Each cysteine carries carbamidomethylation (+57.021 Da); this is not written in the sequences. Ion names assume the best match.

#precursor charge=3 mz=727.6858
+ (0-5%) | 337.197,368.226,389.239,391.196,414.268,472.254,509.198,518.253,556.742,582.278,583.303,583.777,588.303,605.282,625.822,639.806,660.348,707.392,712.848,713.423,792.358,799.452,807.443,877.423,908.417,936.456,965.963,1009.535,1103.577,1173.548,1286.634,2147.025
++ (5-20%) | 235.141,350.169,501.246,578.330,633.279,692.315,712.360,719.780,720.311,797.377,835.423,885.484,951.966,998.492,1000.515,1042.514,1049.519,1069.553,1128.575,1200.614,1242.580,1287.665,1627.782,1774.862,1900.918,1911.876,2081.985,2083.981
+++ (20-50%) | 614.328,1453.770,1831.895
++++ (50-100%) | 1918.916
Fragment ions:
| m/z | ion |
|---|---|
| 1918.916 | y17 |
| 614.328 | y4 |
| 1831.895 | y16 |
| 1627.782 | y14 |
| 885.484 | y7 |
| 2081.985 | y18 |
| 501.246 | y3 |
| 1774.862 | y15 |
| 1000.515 | y8 |
| 712.360 | y12++ |
| 235.141 | a2 |
| 1128.575 | y9 |
| 1900.918 | y17-H2O |
| 350.169 | b3 |
| 692.315 | b13++ |
| 582.278 | b11-H2O++ |
| 1286.634 | y11 |
Candidates, best first:
1. VYSGFGFHSAQDSALLYYR (prob. 0.99)
Explained intensity: 52%
Bond coverage: 13 of 18
Taxon: Homo sapiens
Precursor neutral mass: 2180.036 Da
Cleavage: one end was not made by the enzyme
Residues whose order the peaks leave open: G6-F7, S9-A10, A14-L15, Y17-R19

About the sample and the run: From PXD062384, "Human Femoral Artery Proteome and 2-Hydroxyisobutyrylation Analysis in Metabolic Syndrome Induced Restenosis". The sample was sourced from Homo sapiens. The proteins underwent trypsin digestion. Run on timsTOF Pro. Where isotope peaks gave a fragment's charge, it was converted to its singly charged m/z.